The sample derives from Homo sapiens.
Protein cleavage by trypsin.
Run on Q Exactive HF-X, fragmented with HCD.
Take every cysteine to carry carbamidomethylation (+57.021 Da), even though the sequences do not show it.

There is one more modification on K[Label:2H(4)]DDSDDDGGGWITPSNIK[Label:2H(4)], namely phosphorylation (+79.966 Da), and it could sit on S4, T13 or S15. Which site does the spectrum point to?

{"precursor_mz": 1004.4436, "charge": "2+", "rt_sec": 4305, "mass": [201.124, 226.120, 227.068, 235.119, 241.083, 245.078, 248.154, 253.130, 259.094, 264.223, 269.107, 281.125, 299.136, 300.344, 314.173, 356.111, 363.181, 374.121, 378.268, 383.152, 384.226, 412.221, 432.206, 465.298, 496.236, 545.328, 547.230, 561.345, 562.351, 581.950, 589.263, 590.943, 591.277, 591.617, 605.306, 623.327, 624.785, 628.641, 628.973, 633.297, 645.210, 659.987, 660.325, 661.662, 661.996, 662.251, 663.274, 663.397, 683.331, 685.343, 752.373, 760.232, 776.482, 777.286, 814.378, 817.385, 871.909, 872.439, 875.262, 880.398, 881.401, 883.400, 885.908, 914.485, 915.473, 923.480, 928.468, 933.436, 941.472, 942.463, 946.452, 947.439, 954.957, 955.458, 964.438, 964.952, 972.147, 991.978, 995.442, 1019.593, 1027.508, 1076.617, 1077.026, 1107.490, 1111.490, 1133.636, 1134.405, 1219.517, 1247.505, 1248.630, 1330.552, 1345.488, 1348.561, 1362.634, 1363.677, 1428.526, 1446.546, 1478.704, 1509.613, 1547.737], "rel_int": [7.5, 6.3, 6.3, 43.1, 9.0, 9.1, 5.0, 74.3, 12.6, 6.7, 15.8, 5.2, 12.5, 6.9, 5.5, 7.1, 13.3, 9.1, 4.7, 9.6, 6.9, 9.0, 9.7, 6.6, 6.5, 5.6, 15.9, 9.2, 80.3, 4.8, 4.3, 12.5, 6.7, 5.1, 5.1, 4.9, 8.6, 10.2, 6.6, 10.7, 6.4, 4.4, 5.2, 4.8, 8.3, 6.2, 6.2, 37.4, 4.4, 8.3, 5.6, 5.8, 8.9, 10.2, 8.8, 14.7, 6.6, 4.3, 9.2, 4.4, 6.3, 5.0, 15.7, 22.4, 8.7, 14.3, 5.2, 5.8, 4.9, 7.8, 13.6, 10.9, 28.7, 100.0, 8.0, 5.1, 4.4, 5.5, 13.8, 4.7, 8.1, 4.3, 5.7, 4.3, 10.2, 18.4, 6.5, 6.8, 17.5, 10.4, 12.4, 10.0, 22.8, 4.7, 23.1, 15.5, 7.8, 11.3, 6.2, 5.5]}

With the modification at S4, the peptide reads K[Label:2H(4)]DDS[Phospho]DDDGGGWITPSNIK[Label:2H(4)]. Putting the modification on S4 matches y6 at 663.397, y11 at 1133.636 and y13 at 1363.677; putting it on T13 does not. Supporting ion data: y5 at 562.351, y6 at 663.397 and y13 at 1363.677. Fit: S4, not S15.

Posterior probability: 0.99
Peak labels:
264.223: y2
378.268: y3
465.298: y4
562.351: y5
663.397: y6
776.482: y7
1019.593: y9
1076.617: y10
1133.636: y11
1248.630: y12
1363.677: y13
1478.704: y14
248.154: b2
363.181: b3
645.210: b5
760.232: b6
875.262: b7
1345.488: b12
1446.546: b13
545.328: y5-NH3
1547.737: y15-H3PO4
432.206: b4-H3PO4
547.230: b5-H3PO4
662.251: b6-H3PO4
777.286: b7-H3PO4
1134.405: b11-H3PO4
1247.505: b12-H3PO4
1348.561: b13-H3PO4
1428.526: b13-H2O
880.398: b17-H3PO4²⁺
955.458: precursor-H3PO4²⁺
995.442: precursor-H2O²⁺
281.125: int(PSN-H2O)
299.136: int(PSN)
412.221: int(PSNI)